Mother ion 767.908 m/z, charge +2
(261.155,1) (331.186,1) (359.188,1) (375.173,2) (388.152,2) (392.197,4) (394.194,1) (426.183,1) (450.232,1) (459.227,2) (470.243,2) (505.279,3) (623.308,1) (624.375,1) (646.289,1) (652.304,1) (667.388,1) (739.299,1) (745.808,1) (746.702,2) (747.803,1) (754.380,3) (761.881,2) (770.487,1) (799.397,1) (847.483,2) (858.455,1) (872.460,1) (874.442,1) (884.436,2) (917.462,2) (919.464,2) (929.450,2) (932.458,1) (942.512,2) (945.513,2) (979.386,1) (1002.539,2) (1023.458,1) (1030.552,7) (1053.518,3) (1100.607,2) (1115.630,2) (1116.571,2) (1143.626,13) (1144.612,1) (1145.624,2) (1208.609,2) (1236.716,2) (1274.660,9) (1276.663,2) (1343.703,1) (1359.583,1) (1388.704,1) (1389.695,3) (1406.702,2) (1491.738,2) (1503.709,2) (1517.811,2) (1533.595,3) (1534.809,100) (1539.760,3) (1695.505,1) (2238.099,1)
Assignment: (+57.02)-IRYYTYLIMNK (0.50)
Measured neutral mass: 1533.801 Da
Peaks accounted for:
* 1534.81 = p
* 1143.63 = b8
* 1274.66 = b9
* 1030.55 = b7
* 392.20 = y3
* 754.38 = b5
* 505.28 = y4
* 917.46 = b6
* 375.17 = y3-NH3
* 459.23 = b6++
* 1002.54 = a7
* 1208.61 = y9
* 1115.63 = a8
* 1388.70 = b10
* 450.23 = b6-H2O++
* 261.16 = y2

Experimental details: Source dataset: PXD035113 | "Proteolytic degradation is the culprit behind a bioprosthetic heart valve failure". Species: Homo sapiens. Proteolysis: trypsin. Acquired on maXis.